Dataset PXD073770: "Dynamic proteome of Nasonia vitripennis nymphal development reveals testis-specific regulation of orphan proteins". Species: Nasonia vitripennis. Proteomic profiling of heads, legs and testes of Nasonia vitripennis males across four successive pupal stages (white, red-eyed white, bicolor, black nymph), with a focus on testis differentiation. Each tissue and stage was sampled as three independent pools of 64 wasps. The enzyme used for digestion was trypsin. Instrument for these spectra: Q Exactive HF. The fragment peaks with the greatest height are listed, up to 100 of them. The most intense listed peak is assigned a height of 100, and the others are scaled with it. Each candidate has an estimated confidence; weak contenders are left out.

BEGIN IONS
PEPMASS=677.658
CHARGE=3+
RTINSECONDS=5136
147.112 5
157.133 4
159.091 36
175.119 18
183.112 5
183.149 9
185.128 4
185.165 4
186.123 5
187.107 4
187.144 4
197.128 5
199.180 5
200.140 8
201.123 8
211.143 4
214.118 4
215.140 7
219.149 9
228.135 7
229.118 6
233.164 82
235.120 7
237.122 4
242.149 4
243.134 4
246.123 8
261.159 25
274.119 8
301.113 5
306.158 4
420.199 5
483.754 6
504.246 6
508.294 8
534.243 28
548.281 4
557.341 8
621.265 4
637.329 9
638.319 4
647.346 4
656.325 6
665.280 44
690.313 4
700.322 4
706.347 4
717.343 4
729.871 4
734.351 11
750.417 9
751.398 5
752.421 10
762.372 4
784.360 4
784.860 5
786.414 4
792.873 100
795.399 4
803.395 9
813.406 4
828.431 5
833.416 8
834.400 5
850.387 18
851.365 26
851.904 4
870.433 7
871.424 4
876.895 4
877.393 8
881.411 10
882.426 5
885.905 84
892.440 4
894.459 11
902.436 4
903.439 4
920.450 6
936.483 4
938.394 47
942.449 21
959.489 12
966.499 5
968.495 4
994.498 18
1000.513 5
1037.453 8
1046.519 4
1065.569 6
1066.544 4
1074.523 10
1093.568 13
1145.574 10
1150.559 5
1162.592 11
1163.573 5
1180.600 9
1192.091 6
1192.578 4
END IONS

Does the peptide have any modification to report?
The answer is no.

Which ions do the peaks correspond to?
175.119: y1; 306.158: y2; 420.199: y3; 534.243: y4; 665.280: y5; 851.365: y6; 938.394: y7; 1037.453: y8; 1150.559: y9; 792.873: y12^2; 850.387: y13^2; 885.905: y14^2; 942.449: y15^2; 261.159: b2; 881.411: b7; 994.498: b8; 1093.568: b9; 1180.600: b10; 784.360: y12-NH3^2; 876.895: y14-H2O^2; 877.393: y14-NH3^2; 1162.592: b10-H2O; 1163.573: b10-NH3; 233.164: a2; 966.499: a8; 1065.569: a9; 157.133: int LA-CO; 185.128: int LA; 187.107: int VS; 201.123: int DL-CO; 229.118: int DL; 246.123: int SW-CO; 274.119: int SW; 548.281: int YRDL; 159.091: imm(W); 784.860: y12-NH3^2+i

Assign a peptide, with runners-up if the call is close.
FLADYRDLVSWMNNMR
Reliability: 99%
Next best: -

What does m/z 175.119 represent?
m/z 175.119 corresponds to y1, i.e. the last residue (R), charge 1+.